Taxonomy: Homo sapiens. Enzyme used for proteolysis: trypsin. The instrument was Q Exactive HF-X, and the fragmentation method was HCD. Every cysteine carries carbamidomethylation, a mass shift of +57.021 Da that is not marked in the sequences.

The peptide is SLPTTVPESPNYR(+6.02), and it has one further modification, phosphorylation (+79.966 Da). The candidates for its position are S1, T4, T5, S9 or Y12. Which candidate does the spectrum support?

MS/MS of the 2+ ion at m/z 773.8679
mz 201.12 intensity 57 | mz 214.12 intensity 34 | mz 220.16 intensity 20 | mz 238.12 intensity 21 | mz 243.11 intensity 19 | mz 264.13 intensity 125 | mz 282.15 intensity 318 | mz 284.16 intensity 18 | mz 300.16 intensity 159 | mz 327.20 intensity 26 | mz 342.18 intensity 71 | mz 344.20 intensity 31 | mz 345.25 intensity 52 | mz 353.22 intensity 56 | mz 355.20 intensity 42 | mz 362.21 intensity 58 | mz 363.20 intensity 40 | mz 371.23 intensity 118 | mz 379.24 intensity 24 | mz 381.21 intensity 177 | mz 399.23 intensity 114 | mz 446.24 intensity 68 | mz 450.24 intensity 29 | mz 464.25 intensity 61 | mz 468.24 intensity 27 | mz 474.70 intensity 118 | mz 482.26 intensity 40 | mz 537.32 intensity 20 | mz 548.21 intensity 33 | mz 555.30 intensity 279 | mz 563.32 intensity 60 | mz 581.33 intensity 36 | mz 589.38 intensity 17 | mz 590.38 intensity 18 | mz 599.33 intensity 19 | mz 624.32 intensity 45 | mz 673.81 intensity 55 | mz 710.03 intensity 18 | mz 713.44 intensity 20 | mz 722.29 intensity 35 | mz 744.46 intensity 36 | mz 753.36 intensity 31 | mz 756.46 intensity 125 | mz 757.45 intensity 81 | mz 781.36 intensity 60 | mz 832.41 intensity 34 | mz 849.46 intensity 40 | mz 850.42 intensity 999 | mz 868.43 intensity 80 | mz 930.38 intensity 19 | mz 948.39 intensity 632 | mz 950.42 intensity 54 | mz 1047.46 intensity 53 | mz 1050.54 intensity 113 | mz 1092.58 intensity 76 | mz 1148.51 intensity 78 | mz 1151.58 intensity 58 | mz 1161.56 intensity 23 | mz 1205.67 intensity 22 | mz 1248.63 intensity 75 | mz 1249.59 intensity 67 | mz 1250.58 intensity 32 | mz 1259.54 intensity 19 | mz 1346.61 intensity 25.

SLPTTVPES(+79.97)PNYR(+6.02), with S9 as the site. Agreement with y2 at 344.20 and y4 at 555.30 is found for S9 but not for Y12. When tested against y7++ at 474.70, y7 at 948.39 and y8 at 1047.46, the placement at S9 holds and the placement at T5 does not. The fragment evidence, b4 at 399.23, y7++ at 474.70 and y7 at 948.39, agrees with S9 but not with T4.

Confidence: near certain
Explained peaks:
mz,ion
201.12,b2
282.15,int. PTT-H2O
300.16,int. PTT
344.20,y2
371.23,a4
381.21,b4-H2O
399.23,b4
474.70,y7++
482.26,b5-H2O
555.30,y4
581.33,b6-H2O
599.33,b6
624.32,y5-H3PO4
673.81,y11++
722.29,y5
753.36,y6-H3PO4
850.42,y7-H3PO4
930.38,y7-H2O
948.39,y7
1047.46,y8
1050.54,y9-H3PO4
1148.51,y9
1151.58,y10-H3PO4
1248.63,y11-H3PO4
1346.61,y11